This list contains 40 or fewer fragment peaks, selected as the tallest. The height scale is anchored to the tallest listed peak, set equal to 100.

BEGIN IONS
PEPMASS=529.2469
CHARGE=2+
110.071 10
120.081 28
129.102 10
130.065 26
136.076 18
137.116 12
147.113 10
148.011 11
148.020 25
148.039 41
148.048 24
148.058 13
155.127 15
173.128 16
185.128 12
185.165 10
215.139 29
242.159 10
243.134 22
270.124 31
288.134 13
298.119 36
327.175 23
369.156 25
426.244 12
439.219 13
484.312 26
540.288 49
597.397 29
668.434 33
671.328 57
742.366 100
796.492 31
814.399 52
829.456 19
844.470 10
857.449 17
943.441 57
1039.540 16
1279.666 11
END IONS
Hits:
1) EWAMNVGDK(+8)	0.99
Molecular formula: C39[13C]6H68N10[15N]2O15S; Monoisotopic mass: 1056.4790 Da; Intensity explained: 34%; Bond coverage: 6 of 8; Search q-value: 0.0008; Residues whose order the peaks leave open: E1-W2, G7-D8
Labelled peaks: 742.366 [y7], 671.328 [y6], 540.288 [y5], 298.119 [b2-H2O], 369.156 [b3-H2O], 327.175 [y3], 155.127 [y1], 288.134 [a2], 426.244 [y4], 137.116 [y1-H2O]

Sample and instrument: The material is from Homo sapiens. Protease for the digest: trypsin. MS used: Orbitrap Fusion Lumos. Multiply charged fragments may be listed at their singly charged m/z, since the data were charge-deconvoluted.